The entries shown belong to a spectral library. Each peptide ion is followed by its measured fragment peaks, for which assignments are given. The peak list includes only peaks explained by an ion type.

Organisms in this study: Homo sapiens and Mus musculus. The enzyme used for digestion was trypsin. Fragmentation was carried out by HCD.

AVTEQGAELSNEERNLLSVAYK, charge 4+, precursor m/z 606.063
* 129.066 7.9% internal-GA
* 129.102 28.1% y1-H2O
* 130.086 13.5% y1-NH3
* 136.075 35.0% imm Y
* 143.118 74.1% a2
* 147.113 35.2% y1
* 171.113 33.6% b2
* 173.128 18.0% internal-VT-CO
* 201.124 11.2% internal-VT
* 203.101 20.8% internal-TE-CO
* 228.135 7.4% internal-NL
* 231.097 20.1% internal-TE
* 240.099 6.3% internal-EQ-H2O
* 258.108 9.7% internal-EQ
* 258.146 9.0% internal-SVA
* 272.161 6.8% b3
* 310.176 26.2% y2
* 359.156 8.0% internal-TEQ
* 381.214 22.1% y3
* 383.193 7.7% b4-H2O
* 480.283 9.6% y4
* 529.263 10.0% b5
* 567.315 30.6% y5
* 586.286 13.8% b6
* 596.842 18.6% y10 2+
* 639.309 8.2% b7-H2O
* 657.315 11.5% b7
* 661.362 15.9% y11 2+
* 680.400 14.7% y6
* 718.380 39.3% y12 2+
* 753.385 12.5% y13-NH3 2+
* 761.896 100.0% y13 2+
* 768.352 11.1% b8-H2O
* 786.365 17.3% b8
* 809.935 6.6% y14-NH3 2+
* 818.438 47.2% y14 2+
* 873.961 13.3% y15-H2O 2+
* 882.963 34.9% y15 2+
* 937.983 6.0% y17-H2O 2+
* 938.477 8.6% y17-NH3 2+
* 946.990 28.5% y17 2+
* 1011.018 14.7% y18 2+
Certainty: 0.99